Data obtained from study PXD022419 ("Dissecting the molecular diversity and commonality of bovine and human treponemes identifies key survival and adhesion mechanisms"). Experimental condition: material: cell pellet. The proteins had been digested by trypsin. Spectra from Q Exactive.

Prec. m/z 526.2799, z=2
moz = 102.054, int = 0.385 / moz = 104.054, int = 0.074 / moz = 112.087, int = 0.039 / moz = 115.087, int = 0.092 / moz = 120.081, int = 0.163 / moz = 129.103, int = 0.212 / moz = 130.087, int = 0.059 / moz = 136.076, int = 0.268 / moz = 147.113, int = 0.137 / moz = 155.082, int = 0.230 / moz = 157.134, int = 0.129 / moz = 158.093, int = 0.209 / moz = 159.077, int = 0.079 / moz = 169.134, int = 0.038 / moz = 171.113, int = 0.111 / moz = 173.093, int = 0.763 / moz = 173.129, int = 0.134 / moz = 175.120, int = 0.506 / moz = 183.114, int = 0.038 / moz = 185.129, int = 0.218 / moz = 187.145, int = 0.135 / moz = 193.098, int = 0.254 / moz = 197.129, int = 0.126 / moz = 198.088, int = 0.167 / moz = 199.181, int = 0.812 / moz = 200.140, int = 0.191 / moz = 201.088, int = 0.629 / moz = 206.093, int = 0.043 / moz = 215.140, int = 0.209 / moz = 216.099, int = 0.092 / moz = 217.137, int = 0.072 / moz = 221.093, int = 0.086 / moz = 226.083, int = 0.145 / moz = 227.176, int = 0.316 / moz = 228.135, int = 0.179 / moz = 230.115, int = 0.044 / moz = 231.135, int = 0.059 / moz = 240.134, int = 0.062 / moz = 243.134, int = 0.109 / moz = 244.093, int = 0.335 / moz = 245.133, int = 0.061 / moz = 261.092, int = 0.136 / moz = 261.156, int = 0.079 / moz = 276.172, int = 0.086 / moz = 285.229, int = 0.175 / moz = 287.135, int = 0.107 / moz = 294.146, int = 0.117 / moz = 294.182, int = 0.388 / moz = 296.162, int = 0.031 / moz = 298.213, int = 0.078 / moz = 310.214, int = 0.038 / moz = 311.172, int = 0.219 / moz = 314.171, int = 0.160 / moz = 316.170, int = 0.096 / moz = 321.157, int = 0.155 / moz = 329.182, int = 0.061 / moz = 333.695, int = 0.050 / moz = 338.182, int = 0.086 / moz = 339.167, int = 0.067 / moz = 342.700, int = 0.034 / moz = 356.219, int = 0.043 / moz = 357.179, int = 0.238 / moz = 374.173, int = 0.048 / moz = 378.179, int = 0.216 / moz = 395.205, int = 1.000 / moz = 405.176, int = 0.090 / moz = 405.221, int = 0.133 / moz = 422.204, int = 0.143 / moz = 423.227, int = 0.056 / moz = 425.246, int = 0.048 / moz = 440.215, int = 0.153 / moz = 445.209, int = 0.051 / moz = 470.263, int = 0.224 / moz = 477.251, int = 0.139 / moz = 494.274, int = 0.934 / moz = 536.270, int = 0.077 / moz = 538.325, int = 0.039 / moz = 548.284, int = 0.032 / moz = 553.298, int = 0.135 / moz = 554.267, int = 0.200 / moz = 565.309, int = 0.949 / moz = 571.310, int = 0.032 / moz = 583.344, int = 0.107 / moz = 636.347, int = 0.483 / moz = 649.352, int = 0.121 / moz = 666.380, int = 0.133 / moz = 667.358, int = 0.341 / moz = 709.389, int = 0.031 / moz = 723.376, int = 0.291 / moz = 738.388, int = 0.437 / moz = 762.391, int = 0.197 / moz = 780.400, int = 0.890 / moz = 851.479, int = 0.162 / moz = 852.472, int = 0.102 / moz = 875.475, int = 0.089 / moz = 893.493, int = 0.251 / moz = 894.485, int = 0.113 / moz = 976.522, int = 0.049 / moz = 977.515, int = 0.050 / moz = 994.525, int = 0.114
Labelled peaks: 102.054 = immonium E, 104.054 = immonium M, 120.081 = immonium F, 129.103 = y1-H2O, 130.087 = y1-NH3, 147.113 = y1, 173.093 = a2, 201.088 = b2, 276.172 = y2-H2O, 294.182 = y2, 296.162 = b3-H2O, 314.171 = b3, 423.227 = y3, 554.267 = y4, 738.388 = y6, 851.479 = y7
Peptide call: AELALMEFK, 99%
Mods: none
Precursor error: +3.1 ppm
Share of listed intensity explained: 21%
Cleavages seen: 6 of 8
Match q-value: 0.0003
Source protein: Restriction endonuclease type IV Mrr domain-containing protein (HMPREF9195_01052, A0AA87NM58)
Precursor neutral mass: 1050.545 Da
Apparently also in the isolation window: LIENLTLGSAAVGYR [z=3] - 175.120 = y1, 227.176 = b2, 338.182 = y2, 356.219 = b3, 395.205 = y3, 470.263 = b4, 494.274 = y4, 565.309 = y5, 583.344 = b5, 636.347 = y6, 723.376 = y7, 780.400 = y8, 893.493 = y9